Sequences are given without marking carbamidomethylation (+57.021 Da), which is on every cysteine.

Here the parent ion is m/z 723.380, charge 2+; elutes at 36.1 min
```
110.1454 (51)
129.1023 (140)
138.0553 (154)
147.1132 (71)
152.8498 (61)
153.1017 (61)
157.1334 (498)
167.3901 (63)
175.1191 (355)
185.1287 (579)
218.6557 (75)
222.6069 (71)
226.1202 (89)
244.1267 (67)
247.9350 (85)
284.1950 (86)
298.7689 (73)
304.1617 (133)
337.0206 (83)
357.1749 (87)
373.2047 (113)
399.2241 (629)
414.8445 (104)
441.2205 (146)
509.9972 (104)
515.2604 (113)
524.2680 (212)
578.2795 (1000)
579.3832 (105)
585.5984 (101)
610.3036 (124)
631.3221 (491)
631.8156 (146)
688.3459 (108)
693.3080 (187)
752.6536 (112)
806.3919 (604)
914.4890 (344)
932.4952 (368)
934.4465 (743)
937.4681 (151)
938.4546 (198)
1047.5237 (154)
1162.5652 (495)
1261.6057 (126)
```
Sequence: ALVDIQLDHHER
Assignment confidence: near certain
PTMs: none; Calculated mass: 1444.7423 Da; Share of listed intensity explained: 66%; Species: Homo sapiens; Neutral mass: 1444.745 Da; Stretches of unproven order: A1-L2
Interpreted peaks:
```
110.1454 (51) "n/a"
129.1023 (140) "n/a"
138.0553 (154) "n/a"
147.1132 (71) "n/a"
152.8498 (61) "n/a"
153.1017 (61) "n/a"
157.1334 (498) "a2"
167.3901 (63) "n/a"
175.1191 (355) "y1"
185.1287 (579) "b2"
218.6557 (75) "n/a"
222.6069 (71) "n/a"
226.1202 (89) "n/a"
244.1267 (67) "n/a"
247.9350 (85) "n/a"
284.1950 (86) "b3"
298.7689 (73) "n/a"
304.1617 (133) "y2"
337.0206 (83) "n/a"
357.1749 (87) "int. DIQ"
373.2047 (113) "n/a"
399.2241 (629) "b4"
414.8445 (104) "n/a"
441.2205 (146) "y3"
509.9972 (104) "n/a"
515.2604 (113) "y8-H2O^2"
524.2680 (212) "y8^2"
578.2795 (1000) "y4"
579.3832 (105) "n/a"
585.5984 (101) "n/a"
610.3036 (124) "n/a"
631.3221 (491) "y10^2"
631.8156 (146) "n/a"
688.3459 (108) "n/a"
693.3080 (187) "y5"
752.6536 (112) "n/a"
806.3919 (604) "y6"
914.4890 (344) "n/a"
932.4952 (368) "n/a"
934.4465 (743) "y7"
937.4681 (151) "n/a"
938.4546 (198) "n/a"
1047.5237 (154) "y8"
1162.5652 (495) "y9"
1261.6057 (126) "n/a"
```

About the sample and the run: The material is from Homo sapiens. The data were collected using HCD fragmentation.